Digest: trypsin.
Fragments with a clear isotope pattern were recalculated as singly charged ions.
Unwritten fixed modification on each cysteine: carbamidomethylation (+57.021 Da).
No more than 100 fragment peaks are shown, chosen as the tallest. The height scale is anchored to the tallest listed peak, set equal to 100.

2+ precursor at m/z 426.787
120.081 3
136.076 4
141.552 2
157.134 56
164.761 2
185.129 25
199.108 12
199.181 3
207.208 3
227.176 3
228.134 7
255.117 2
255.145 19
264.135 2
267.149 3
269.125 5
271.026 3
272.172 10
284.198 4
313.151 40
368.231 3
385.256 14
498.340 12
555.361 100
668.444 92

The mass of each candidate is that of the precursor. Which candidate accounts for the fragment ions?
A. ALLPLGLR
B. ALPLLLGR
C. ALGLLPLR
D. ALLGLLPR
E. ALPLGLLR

D

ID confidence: near certain, 99%
Fragment ions:
- 272.172: y2
- 385.256: y3
- 498.340: y4
- 555.361: y5
- 668.444: y6
- 185.129: b2
- 255.145: y2-NH3
- 368.231: y3-NH3
- 157.134: a2
- 199.181: int(LL-CO)
- 227.176: int(LL)
- 284.198: int(LLG)